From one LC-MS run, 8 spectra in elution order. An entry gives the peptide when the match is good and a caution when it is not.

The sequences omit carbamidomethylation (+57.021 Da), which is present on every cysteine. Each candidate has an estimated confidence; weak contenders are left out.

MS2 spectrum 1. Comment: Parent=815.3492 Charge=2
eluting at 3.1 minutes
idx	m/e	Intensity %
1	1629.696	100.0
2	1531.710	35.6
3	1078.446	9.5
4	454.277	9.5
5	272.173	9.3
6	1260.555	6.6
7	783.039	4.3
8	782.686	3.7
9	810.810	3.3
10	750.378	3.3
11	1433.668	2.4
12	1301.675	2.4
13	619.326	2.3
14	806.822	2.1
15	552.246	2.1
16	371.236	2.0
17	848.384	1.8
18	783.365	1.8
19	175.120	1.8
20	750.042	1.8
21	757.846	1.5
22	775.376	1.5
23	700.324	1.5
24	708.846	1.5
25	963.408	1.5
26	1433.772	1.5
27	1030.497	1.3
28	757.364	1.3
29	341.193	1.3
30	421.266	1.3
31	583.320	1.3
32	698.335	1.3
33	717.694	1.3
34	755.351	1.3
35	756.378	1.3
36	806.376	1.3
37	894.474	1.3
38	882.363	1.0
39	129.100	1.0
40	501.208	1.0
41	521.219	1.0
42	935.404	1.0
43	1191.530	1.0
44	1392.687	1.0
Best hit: DDVSGFRGEDIS(ph)PR
Assignment confidence: 99%
Also possible: none
Error: +0.4 ppm
Cleavages seen: 7 of 13
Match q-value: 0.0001
Residues whose order the peaks leave open: V3-E9
Fragment assignments:
mz,ion
175.12,y1
272.17,y2
341.19,y3-H3PO4
454.28,y4-H3PO4
552.25,y4
698.34,y6-H3PO4
700.32,y12++
708.85,y13-H3PO4++
757.85,y13++
806.82,p-NH3++
963.41,b9
1078.45,b10
1191.53,b11
1260.56,b12-H3PO4
1301.68,y12-H3PO4
1629.70,p

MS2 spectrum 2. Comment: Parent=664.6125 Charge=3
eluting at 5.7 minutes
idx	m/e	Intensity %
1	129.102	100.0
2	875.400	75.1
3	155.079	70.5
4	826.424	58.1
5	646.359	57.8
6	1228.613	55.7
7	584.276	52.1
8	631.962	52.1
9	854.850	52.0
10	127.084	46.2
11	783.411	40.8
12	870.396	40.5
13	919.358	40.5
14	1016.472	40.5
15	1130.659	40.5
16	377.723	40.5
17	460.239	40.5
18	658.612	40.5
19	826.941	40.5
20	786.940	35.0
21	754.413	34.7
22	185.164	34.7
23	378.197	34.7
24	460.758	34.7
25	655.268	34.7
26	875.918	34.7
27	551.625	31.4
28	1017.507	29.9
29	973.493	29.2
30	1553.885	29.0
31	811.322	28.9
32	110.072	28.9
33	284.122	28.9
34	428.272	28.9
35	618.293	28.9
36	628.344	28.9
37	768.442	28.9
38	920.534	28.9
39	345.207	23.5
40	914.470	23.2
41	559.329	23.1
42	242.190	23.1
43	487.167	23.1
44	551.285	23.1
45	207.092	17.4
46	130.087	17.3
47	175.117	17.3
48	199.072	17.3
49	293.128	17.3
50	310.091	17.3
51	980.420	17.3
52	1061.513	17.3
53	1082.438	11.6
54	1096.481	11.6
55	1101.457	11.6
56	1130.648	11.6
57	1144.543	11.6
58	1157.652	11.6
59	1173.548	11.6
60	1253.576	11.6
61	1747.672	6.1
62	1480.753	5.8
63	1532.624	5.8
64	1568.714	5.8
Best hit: GPESSNSSSFMHS(ph)TSLTR
Assignment confidence: 45%
Also possible: GPESSNSSSFMHST(ph)SLTR, probability 20%; GPESSNSSSFMHSTS(ph)LTR, probability 15%; anything else, probability 20%
Fragment assignments for the leading candidate:
mz,ion
110.07,immonium H
127.08,a2
155.08,b2
175.12,y1
284.12,b3
559.33,y5-H2O
618.29,y11-H3PO4++
631.96,p-H3PO4+++
646.36,y6-H3PO4
658.61,p-H2O+++
783.41,y7-H3PO4
811.32,y14++
854.85,y15++
870.40,y16-H3PO4++
919.36,y16++
1061.51,y9-H3PO4

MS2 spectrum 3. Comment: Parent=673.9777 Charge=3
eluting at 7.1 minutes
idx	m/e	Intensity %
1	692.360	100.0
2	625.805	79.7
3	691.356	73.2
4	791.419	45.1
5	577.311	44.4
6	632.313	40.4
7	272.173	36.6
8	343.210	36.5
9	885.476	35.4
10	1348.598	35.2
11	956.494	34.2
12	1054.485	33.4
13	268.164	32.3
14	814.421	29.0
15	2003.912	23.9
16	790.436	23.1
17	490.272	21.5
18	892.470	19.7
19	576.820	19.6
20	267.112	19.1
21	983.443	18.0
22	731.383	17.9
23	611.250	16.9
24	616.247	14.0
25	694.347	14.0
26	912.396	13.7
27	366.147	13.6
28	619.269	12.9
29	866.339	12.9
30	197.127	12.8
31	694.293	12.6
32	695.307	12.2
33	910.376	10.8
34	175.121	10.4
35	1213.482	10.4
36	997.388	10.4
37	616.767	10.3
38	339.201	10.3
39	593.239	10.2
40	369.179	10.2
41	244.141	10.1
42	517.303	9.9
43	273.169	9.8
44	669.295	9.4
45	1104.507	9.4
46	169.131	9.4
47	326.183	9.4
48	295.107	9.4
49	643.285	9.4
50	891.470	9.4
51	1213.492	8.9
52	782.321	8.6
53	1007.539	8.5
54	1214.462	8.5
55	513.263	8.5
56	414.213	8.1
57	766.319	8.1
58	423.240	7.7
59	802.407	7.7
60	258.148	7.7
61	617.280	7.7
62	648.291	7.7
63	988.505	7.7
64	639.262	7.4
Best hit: RSS(ph)TVTSESNTVNSFAPR
Assignment confidence: 75%
Also possible: RSST(ph)VTSESNTVNSFAPR, probability 20%; RS(ph)STVTSESNTVNSFAPR, probability 5%
Fragment assignments for the leading candidate:
mz,ion
175.12,y1
244.14,b2
272.17,y2
326.18,y3-NH3
343.21,y3
414.21,b4-H3PO4
577.31,y5
593.24,b5-H2O
611.25,b5
691.36,y6
694.29,b6-H2O
782.32,b7-NH3
891.47,y8
910.38,b8-H2O
1213.48,b11-NH3

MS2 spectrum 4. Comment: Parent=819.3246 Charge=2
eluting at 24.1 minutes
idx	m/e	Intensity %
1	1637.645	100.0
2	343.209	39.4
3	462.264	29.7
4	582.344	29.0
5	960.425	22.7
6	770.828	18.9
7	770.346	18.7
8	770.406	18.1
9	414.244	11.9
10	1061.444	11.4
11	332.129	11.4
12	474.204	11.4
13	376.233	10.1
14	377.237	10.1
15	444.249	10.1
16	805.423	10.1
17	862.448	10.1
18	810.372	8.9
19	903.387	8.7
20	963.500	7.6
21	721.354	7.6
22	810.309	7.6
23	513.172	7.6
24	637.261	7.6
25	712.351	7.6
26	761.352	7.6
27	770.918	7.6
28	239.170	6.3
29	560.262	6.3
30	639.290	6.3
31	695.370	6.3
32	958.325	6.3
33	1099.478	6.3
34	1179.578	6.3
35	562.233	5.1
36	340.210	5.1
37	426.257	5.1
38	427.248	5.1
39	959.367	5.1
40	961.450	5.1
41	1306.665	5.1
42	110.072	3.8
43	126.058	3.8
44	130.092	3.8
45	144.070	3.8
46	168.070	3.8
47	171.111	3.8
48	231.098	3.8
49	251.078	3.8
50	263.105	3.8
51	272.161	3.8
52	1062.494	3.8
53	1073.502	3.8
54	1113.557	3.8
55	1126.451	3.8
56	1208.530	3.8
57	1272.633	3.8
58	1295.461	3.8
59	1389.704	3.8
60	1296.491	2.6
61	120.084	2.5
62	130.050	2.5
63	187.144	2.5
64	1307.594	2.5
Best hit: FDS(ph)FTGPGS(ph)PAAPAR
Assignment confidence: 99%
Also possible: none
Error: +1.4 ppm
Cleavages seen: 6 of 14
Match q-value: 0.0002
Residues whose order the peaks leave open: F1-D2, F4-T5, G6-S9, P10-A11, P13-R15
Fragment assignments:
mz,ion
263.11,b2
332.13,b3-H3PO4
343.21,y3
414.24,y4
582.34,y6
637.26,b6-H3PO4
639.29,y13-H3PO4++
770.35,p-H3PO4++
805.42,y9-H3PO4
810.31,p-H2O++
862.45,y10-H3PO4
958.33,b9-H3PO4
960.43,y10
963.50,y11-H3PO4
1208.53,y12
1295.46,b12
1637.65,p

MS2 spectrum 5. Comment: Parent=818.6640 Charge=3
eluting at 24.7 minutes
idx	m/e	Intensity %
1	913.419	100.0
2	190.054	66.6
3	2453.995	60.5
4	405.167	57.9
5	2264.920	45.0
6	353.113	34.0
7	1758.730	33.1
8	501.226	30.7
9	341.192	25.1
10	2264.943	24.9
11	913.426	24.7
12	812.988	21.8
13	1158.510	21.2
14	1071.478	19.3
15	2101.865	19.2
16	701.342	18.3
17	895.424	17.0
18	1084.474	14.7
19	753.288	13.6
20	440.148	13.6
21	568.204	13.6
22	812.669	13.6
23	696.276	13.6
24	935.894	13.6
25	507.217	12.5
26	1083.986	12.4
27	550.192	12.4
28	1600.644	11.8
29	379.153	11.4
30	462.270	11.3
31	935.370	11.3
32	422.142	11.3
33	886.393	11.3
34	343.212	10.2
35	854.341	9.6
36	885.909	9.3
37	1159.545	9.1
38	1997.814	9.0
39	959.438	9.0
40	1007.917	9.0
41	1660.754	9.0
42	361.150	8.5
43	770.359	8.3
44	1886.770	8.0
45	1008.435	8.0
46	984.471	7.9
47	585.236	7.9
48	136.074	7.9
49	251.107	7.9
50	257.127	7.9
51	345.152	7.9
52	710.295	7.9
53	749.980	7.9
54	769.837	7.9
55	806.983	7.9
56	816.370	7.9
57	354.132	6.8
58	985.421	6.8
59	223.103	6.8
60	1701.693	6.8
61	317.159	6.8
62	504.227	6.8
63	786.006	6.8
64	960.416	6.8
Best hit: (ac)-M(ox)YSQQGTGAS(ph)FSSAPDSICHGK
Assignment confidence: 90%
Also possible: (ac)-M(ox)YSQQGTGASFS(ph)SAPDSICHGK, probability 5%
Error: +1.5 ppm
Cleavages seen: 15 of 21
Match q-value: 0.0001
Residues whose order the peaks leave open: G8-F11, S17-I18, H20-K22
Fragment assignments for the leading candidate:
mz,ion
136.07,immonium Y
190.05,b1
341.19,y3
353.11,b2
422.14,b3-H2O
440.15,b3
501.23,y4
507.22,internal-YSQQ
550.19,b4-H2O
568.20,b4
696.28,b5
701.34,y6
710.30,internal-PDSICH
753.29,b6
786.01,p-H3PO4+++
812.67,p-H2O+++
812.99,p-NH3+++
816.37,y7
854.34,b7
895.42,y8-H2O
913.42,y8
935.37,y18-NH3++
984.47,y9
1007.92,y19++
1071.48,y10
1083.99,y21-H3PO4++
1158.51,y11
1600.64,y15
1660.75,y17-H3PO4
1701.69,y16
1758.73,y17
1886.77,y18
1997.81,y19-NH3
2101.87,y20
2264.92,y21

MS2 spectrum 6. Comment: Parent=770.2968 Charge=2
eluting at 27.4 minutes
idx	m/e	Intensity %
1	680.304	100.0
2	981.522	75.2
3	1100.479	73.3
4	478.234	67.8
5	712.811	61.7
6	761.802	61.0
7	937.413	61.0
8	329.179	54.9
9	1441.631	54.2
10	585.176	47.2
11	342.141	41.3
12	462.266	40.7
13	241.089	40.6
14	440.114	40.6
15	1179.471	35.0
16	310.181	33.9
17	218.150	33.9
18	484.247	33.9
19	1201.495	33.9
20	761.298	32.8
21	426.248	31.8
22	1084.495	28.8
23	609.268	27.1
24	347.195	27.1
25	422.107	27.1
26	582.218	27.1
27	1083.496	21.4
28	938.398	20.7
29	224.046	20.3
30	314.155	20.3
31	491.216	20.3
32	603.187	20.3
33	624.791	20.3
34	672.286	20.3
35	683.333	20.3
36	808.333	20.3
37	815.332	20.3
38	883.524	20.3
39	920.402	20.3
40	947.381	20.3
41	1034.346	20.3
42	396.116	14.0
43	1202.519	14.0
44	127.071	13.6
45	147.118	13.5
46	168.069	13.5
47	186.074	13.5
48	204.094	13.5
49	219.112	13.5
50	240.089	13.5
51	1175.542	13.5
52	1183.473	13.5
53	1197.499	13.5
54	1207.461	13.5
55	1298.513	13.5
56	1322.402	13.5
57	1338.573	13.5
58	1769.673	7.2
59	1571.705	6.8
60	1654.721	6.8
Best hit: S(ph)GNTYEQAMMEAK
Assignment confidence: 98%
Also possible: none
Error: +0.5 ppm
Cleavages seen: 7 of 12
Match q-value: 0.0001
Residues whose order the peaks leave open: S1-T4, E6-Q7, A12-K13
Fragment assignments:
mz,ion
218.15,y2
241.09,b3-H3PO4
329.18,y3-H2O
342.14,b4-H3PO4
347.20,y3
422.11,b4-H2O
440.11,b4
478.23,y4
585.18,b5-H2O
603.19,b5
609.27,y5
680.30,y6
761.30,p-H2O++
920.40,y8-NH3
937.41,y8
1100.48,y9

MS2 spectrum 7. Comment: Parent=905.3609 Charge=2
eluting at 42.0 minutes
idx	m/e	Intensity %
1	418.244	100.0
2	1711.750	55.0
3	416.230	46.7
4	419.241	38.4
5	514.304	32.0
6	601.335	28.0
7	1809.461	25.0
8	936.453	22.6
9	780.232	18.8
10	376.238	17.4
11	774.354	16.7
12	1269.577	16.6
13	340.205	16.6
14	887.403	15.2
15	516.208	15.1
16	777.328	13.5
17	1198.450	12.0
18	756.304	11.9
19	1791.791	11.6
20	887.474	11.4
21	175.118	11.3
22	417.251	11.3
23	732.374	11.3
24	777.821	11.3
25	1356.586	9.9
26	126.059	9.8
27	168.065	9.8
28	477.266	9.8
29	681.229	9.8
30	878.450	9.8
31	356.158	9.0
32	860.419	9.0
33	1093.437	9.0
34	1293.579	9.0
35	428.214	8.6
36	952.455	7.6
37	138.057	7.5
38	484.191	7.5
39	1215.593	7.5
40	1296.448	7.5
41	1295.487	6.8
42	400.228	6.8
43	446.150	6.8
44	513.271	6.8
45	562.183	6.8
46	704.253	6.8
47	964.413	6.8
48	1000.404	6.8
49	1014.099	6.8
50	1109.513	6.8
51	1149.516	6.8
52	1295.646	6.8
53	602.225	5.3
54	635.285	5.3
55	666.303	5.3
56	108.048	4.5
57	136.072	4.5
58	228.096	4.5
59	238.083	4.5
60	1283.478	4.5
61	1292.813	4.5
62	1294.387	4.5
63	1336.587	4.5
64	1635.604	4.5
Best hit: S(ph)ASQSGM(ox)EGFMSPELR
Assignment confidence: 60%
Also possible: SAS(ph)QSGM(ox)EGFMSPELR, probability 35%
Fragment assignments for the leading candidate:
mz,ion
175.12,y1
228.10,b3-H3PO4
356.16,b4-H3PO4
417.25,y3
514.30,y4
601.34,y5
635.29,y11++
681.23,b7-CH4SO
732.37,y6
777.33,y14-H2O++
777.82,y14-NH3++
936.45,y8
1198.45,b12-H3PO4
1269.58,y11
1295.49,b13-H3PO4
1296.45,b12
1356.59,y12
1635.60,b15

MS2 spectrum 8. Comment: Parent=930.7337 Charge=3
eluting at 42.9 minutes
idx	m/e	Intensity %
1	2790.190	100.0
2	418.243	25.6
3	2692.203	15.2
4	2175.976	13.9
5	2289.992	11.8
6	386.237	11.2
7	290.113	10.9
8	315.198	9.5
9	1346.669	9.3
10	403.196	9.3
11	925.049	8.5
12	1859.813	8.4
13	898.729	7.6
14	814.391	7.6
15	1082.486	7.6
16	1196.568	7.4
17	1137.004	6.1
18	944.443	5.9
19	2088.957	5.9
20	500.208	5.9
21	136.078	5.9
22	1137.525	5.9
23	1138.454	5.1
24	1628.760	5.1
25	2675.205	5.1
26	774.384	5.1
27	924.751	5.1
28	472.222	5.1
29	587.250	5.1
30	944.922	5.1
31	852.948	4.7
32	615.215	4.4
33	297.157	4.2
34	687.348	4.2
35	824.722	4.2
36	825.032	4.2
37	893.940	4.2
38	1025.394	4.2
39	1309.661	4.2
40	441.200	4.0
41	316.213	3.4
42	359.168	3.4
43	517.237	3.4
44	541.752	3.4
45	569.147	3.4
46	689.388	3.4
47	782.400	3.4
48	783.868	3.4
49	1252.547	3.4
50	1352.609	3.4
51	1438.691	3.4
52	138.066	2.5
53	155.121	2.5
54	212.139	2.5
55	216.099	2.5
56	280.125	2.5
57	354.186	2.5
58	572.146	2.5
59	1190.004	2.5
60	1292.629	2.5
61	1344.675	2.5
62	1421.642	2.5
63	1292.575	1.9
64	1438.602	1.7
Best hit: YGS(ph)LNSSNTGYQELNGNHSWDAPAK
Assignment confidence: 98%
Also possible: none
Error: +2.7 ppm
Cleavages seen: 12 of 24
Residues whose order the peaks leave open: Y1-L4, S7-N8, T9-Y11, E13-L14, G16-H18, W20-D21, P23-K25
Fragment assignments:
mz,ion
136.08,immonium Y
290.11,b3-H3PO4
315.20,y3
386.24,y4
403.20,b4-H3PO4
517.24,b5-H3PO4
541.75,y10++
615.22,b5
687.35,y6
774.38,y7
783.87,y14++
925.05,p-NH3+++
944.44,y17++
1082.49,y10
1137.00,y21-NH3++
1196.57,y11
1421.64,y13-NH3
1438.69,y13
2088.96,y19
2175.98,y20
2289.99,y21
2790.19,p

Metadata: The study looks for phosphoproteins that act downstream of SnRK2 protein kinases in abscisic acid (ABA) signalling in the moss Physcomitrella patens. Phosphoproteomes of a SnRK2 quadruple knockout mutant were measured by label-free LC-MS/MS, presumably alongside wild type. Recorded for this sample: organism: Physcomitrella patens. Protease for the digest: trypsin. The mass spectrometer used for acquisition was TripleTOF 5600.